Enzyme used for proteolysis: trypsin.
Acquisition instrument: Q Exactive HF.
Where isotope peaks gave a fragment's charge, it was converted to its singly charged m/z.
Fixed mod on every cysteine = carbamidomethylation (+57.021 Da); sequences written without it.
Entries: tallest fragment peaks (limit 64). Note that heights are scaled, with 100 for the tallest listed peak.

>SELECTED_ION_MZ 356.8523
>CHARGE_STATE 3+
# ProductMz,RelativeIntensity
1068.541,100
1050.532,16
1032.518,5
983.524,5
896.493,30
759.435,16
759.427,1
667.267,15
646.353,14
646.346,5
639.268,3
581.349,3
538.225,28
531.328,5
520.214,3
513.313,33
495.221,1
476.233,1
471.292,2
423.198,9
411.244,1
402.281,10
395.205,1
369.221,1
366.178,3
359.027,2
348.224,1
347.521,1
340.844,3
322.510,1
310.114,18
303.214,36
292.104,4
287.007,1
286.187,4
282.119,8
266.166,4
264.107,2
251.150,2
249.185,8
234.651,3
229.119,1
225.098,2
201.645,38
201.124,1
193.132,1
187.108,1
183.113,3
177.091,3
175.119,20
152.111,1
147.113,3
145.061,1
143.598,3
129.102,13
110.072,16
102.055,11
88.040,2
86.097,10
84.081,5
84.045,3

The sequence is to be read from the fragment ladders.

Neutral mass 1067.535 Da (precursor m/z 356.8523, 3+).

y ladder, read from the C-terminal end, beginning with water plus a proton (19.018):
y1 175.119: +156.101 = R
y2 303.214: +128.095 = K
y3 402.281: +99.067 = V
y4 531.328: +129.047 = E
y5 646.353: +115.025 = D
y6 759.435: +113.082 = L/I
y7 896.493: +137.058 = H
y8 983.524: +87.031 = S
Last y ion to whole peptide (MH+): 85.02 = G with the terminal +27.99

b ladder, starting at 1.007 for a proton, read from the N-terminus:
b(n) 310.114: +309.107 = an open gap
b(n) 423.198: +113.084 = L/I
b(n) 538.225: +115.027 = D
b(n) 667.267: +129.042 = E
From the last b ion to the whole peptide (MH+ - H2O): 383.26 = an open gap

It matches [Formyl]-GSHLDEVKR, which is 1067.536 Da by calculation. Note that the steps do not separate L from I.

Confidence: 0.85
Annotation:
imm E-H2O	84.045
imm K-NH3	84.081
imm L/I	86.097
imm D	88.040
imm E	102.055
imm H	110.072
y2-NH3++	143.598
a2	145.061
y2++	152.111
y1	175.119
y3-NH3++	193.132
int LD-CO	201.124
y3++	201.645
int SH	225.098
int LD	229.119
int HL	251.150
y4++	266.166
a3	282.119
y2-NH3	286.187
b3-H2O	292.104
y2	303.214
b3	310.114
int HLD	366.178
a4	395.205
y3	402.281
b4	423.198
int HLDE	495.221
y4-H2O	513.313
b5-H2O	520.214
y4	531.328
b5	538.225
a6	639.268
y5	646.353
b6	667.267
y6	759.435
y7	896.493
y8	983.524
precursor	1068.541